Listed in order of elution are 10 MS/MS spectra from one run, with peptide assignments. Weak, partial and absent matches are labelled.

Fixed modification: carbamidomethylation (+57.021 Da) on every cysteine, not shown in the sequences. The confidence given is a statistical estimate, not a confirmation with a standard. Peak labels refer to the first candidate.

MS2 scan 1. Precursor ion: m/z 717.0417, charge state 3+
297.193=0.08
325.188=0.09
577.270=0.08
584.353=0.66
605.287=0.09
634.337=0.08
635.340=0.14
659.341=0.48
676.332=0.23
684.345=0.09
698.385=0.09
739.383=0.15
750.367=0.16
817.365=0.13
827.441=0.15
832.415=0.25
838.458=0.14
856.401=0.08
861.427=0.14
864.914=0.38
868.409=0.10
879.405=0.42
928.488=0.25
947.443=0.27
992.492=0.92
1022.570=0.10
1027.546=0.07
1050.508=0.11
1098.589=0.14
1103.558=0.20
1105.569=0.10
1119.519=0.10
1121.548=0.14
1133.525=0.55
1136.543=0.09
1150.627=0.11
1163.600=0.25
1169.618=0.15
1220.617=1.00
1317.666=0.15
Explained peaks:
584.353  y6
827.441  y9
928.488  y10
1027.546  y11
1098.589  y12
1169.618  y13
1050.508  b10
1121.548  b11
1220.617  b12
1103.558  b11-H2O
Ranking:
#1 EALENIATHAAVTGADPGALAR selected as M+1 (90%)

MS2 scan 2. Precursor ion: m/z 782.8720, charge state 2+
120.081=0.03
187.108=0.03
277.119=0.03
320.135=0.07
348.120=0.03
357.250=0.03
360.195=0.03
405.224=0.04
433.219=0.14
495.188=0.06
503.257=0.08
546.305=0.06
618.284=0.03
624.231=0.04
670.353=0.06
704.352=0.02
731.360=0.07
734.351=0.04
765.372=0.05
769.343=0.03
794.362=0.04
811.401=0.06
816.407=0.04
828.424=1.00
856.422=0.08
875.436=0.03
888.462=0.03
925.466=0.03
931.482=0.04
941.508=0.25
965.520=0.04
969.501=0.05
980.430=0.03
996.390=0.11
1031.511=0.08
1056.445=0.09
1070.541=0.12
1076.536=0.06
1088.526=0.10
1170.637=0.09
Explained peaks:
503.257  y4
618.284  y5
731.360  y6
828.424  y7
941.508  y8
1070.541  y9
277.119  b2
495.188  b3
624.231  b4
811.401  y7-NH3
348.120  int(EW[+31.9898])
120.081  immonium F
Ranking:
#1 FEW[+31.9898]ELPLDEAQR (90%)

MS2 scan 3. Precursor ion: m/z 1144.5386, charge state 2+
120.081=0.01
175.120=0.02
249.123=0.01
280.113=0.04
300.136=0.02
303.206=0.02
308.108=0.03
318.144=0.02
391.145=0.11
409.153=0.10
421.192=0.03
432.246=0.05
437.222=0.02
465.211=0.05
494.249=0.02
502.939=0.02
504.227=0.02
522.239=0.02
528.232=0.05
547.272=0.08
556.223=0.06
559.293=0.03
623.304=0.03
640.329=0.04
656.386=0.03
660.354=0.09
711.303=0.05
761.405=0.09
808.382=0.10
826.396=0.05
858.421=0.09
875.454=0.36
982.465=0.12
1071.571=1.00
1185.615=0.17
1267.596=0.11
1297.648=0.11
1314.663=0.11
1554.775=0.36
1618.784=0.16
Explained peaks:
303.206  y3
432.246  y4
547.272  y5
660.354  y6
761.405  y7
875.454  y8
1071.571  y10
1185.615  y11
1618.784  y15
249.123  b2
409.153  b3
556.223  b4
858.421  y8-NH3
1554.775  y15-CH4SO
391.145  b3-H2O
528.232  a4
280.113  int(CF-CO)
308.108  int(CF)
421.192  int(CFL)
522.239  int(TCFL)
640.329  int(PVNTLD)
120.081  immonium F
Ranking:
#1 FTCFLGTM[+15.9949]QNPVNTLDEGVK selected as M+1 (95%)

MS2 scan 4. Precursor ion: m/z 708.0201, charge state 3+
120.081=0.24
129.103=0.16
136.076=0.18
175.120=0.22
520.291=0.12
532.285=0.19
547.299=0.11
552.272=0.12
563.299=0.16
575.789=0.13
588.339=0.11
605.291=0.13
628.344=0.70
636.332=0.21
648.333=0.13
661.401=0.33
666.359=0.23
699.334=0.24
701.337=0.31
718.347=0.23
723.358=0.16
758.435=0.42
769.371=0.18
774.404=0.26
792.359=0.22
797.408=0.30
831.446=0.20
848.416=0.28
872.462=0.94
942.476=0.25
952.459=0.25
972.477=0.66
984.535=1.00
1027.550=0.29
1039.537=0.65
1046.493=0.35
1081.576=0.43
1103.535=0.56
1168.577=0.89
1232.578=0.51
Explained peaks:
175.120  y1
701.337  y5
848.416  y6
1103.535  y9
552.272  y9++
1232.578  y10
1039.537  y9-CH4SO
1168.577  y10-CH4SO
120.081  immonium F
Ranking:
#1 SSGGLLGFGLEGPTFHEM[+15.9949]IR selected as M+1 (90%)

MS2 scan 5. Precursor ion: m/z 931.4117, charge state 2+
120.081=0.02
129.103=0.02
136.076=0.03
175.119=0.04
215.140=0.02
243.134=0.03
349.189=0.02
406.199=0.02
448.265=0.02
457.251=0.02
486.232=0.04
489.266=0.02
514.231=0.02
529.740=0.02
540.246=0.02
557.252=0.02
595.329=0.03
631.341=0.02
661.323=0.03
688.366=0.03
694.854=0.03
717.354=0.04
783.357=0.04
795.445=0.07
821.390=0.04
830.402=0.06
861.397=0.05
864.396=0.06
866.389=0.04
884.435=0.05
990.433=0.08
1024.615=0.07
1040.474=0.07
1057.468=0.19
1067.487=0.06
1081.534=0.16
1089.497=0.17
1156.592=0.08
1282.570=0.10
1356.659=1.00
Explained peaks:
349.189  y3
448.265  y4
595.329  y5
1081.534  y9
129.103  y1-H2O
120.081  immonium F
Ranking:
#1 MTM[+15.9949]ADDVDLEEFVMAK selected as M+1 (50%)
#2 M[+15.9949]TMADDVDLEEFVMAK selected as M+1 (25%)
#3 anything else (25%)
The peaks do not settle the modification site.

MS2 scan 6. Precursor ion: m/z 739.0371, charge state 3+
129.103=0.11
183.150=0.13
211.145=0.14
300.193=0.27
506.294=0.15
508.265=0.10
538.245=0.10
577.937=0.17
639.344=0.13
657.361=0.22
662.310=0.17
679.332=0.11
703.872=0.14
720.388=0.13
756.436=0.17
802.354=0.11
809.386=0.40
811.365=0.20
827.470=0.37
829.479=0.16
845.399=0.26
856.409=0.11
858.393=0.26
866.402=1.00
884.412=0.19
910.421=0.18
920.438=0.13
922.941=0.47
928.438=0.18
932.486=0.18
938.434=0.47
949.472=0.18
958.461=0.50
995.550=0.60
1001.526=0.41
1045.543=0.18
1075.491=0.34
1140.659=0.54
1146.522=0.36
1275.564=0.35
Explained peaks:
300.193  y3
809.386  y8
938.434  y9
1075.491  y10
538.245  y10++
1146.522  y11
1275.564  y12
657.361  b7
756.436  b8
827.470  b9
639.344  b13++
703.872  b14++
866.402  b17++
922.941  b18++
958.461  b19++
949.472  b19-H2O++
183.150  int(PL-CO)
211.145  int(PL)
Ranking:
#1 KLDGATAVALEAHEMGDLAPLA with a sodium ion in place of a proton (+21.982 Da); the site is not settled (90%)

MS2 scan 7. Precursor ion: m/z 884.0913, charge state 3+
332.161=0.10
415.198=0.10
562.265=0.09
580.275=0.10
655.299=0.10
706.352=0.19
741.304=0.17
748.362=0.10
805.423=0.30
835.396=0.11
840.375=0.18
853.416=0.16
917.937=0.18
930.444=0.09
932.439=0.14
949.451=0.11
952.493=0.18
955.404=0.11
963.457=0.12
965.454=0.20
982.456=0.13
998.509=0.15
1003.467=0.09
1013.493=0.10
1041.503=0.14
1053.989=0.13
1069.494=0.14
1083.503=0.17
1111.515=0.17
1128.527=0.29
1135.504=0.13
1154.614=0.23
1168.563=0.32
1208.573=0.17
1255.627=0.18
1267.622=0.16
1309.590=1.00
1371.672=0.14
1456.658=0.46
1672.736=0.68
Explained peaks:
741.304  y5
840.375  y6
955.404  y7
1083.503  y8
1309.590  y10
655.299  y10++
1456.658  y11
1672.736  y13
1003.467  y16++
1053.989  y17++
1135.504  y18++
332.161  int(PAY)
580.275  int(PAYTF)
706.352  int(PEKDVH)
Ranking:
#1 VLPAYTFSVSEFPEKDVHVCYY (90%)

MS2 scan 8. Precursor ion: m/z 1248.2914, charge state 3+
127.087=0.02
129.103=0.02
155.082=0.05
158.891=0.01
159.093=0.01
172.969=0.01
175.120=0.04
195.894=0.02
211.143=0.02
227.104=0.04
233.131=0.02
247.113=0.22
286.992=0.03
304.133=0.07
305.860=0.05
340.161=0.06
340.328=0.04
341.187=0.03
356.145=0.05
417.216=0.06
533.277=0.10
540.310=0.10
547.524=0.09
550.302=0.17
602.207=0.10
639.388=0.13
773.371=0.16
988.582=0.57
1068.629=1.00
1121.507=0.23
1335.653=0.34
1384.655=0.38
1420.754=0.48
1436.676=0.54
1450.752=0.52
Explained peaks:
247.113  y2
304.133  y3
417.216  y4
155.082  b2
340.161  b4
550.302  b6
1450.752  b14
533.277  b6-NH3
127.087  a2
356.145  int(PEE)
Ranking:
#1 GPANPLPDTIIVM[+15.9949]DPKPEIPVVQPEEMDEGVLGPM selected as M+2 (40%)
#2 GPANPLPDTIIVMDPKPEIPVVQPEEM[+15.9949]DEGVLGPM selected as M+2 (15%)
#3 anything else (45%)
The peaks do not settle the modification site.

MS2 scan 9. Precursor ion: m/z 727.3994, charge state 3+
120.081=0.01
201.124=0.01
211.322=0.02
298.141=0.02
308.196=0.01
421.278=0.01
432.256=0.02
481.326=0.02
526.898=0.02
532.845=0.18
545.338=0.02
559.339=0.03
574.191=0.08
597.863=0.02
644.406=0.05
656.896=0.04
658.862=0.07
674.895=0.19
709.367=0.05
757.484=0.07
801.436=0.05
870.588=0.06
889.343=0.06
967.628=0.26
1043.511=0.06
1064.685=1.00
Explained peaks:
432.256  y4
545.338  y5
644.406  y6
757.484  y7
870.588  y8
967.628  y9
1064.685  y10
532.845  y10++
889.343  b8
574.191  b5-H2O
201.124  int(IS)
298.141  int(PEA)
308.196  int(LPP)
421.278  int(LLPP)
Ranking:
#1 DCNTTPEALLPPLLVLISGR selected as M+1 (90%)

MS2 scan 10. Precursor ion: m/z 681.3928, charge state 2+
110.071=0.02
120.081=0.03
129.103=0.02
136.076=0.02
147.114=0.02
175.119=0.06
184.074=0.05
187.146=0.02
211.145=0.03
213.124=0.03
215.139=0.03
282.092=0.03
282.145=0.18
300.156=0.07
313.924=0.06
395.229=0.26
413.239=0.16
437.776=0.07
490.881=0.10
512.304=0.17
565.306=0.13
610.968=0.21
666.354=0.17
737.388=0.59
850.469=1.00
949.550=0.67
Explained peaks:
175.119  y1
565.306  y5
666.354  y6
737.388  y7
850.469  y8
949.550  y9
213.124  b2
300.156  b3
413.239  b4
512.304  b5
282.145  b3-H2O
395.229  b4-H2O
120.081  immonium F
Ranking:
#1 [+27.9949]-LASLVLATFGSVR (90%)

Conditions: The study's record names Homo sapiens and Toxoplasma gondii RH. Enzyme: trypsin. Source instrument: Q Exactive HF.